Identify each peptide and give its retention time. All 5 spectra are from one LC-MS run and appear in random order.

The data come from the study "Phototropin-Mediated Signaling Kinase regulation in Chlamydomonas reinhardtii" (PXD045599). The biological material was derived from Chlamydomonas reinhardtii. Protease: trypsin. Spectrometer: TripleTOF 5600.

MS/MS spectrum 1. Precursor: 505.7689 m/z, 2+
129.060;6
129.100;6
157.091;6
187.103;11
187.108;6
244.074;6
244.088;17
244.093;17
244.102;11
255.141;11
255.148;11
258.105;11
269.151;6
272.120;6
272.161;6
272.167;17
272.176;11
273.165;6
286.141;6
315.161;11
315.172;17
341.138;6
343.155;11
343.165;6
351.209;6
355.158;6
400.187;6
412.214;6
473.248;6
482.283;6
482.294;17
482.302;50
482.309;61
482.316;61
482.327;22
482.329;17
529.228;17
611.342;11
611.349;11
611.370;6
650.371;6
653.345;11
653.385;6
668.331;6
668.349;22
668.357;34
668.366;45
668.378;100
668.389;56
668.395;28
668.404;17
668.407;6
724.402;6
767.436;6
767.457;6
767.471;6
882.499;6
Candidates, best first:
* AGDVGEPIPR	99%
Interpreted peaks:
y_2	272.176
y_4	482.309
y_5	611.349
y_6	668.378
y_7	767.436
b_3	244.093
b_4	343.165
b_5	400.187
b_6	529.228
y_2-NH3	255.148
y_6-H2O	650.371
int VGE	286.141
RT: 45.8 min

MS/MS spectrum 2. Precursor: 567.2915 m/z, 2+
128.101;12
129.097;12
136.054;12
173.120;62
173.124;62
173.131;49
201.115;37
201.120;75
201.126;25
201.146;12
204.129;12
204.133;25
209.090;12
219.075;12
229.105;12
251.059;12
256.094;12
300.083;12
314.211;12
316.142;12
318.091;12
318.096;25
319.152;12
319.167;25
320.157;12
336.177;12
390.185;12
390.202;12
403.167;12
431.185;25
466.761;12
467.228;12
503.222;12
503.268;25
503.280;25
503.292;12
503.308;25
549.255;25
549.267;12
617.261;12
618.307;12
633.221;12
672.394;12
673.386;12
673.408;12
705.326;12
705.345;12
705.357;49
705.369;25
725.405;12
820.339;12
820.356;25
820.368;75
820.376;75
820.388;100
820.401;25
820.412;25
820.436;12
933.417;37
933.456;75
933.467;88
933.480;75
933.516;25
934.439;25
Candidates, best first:
* SLLDSDLADGK	99%
Interpreted peaks:
y_2	204.133
y_3	319.167
y_4	390.202
y_5	503.280
y_6	618.307
y_7	705.345
y_8	820.368
y_9	933.456
y_9²⁺	467.228
b_2	201.126
b_3	314.211
a_2	173.131
int DSD-H2O	300.083
int DSD	318.096
RT: 61.0 min

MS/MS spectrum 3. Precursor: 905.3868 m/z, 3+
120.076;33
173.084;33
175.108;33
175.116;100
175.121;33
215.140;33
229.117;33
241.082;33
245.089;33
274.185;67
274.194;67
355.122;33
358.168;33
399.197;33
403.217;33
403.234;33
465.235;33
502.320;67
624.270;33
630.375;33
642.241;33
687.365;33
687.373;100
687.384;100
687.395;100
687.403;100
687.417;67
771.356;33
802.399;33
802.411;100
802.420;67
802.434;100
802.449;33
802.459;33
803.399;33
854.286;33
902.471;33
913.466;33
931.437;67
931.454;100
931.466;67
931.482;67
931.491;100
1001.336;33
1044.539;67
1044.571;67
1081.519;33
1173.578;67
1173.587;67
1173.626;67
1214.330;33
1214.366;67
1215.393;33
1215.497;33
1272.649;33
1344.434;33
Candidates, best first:
* EGADAT(ph)DDDEDVEVELEDGQVEVR	99%
Interpreted peaks:
y_1	175.121
y_2	274.185
y_3	403.234
y_6	687.373
y_7	802.411
y_8	931.454
y_9	1044.539
y_10	1173.578
y_11	1272.649
b_11	1214.330
b_4-H2O	355.122
b_7-H3PO4	642.241
b_10-H3PO4	1001.336
RT: 74.5 min

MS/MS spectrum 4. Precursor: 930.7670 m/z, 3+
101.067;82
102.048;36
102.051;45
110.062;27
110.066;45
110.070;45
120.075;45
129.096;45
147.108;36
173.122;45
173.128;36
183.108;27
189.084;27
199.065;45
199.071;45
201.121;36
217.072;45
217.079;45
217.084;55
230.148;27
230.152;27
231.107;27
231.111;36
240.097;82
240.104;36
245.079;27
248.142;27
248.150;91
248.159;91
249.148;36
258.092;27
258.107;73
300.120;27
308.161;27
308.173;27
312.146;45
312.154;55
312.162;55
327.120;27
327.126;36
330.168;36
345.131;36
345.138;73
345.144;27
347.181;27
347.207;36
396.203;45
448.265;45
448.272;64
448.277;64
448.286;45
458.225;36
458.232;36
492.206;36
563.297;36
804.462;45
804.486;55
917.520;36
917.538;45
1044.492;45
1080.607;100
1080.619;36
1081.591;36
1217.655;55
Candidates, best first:
* LSEQFDT(ph)EDEEGLHYILQDTVTK	99%
Interpreted peaks:
y_2	248.159
y_4	448.277
y_5	563.297
y_7	804.462
y_8	917.538
y_9	1080.607
y_10	1217.655
b_2	201.121
b_3	330.168
b_4	458.225
y_2-H2O	230.152
y_18-H3PO4²⁺	1044.492
b_3-H2O	312.154
a_2	173.128
int GLH	308.173
int SEQ	345.144
int SEQF	492.206
immonium H	110.070
RT: 84.5 min

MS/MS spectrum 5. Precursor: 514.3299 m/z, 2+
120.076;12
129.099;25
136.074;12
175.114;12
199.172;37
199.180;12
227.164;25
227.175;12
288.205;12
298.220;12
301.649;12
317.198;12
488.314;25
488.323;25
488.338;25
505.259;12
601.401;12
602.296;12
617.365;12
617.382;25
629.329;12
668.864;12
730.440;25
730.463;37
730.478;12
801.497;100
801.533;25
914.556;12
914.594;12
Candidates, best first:
* LLALESLLR	99%
Interpreted peaks:
y_2	288.205
y_4	488.323
y_5	617.365
y_6	730.440
y_7	801.497
y_8	914.556
b_2	227.175
a_2	199.180
RT: 87.4 min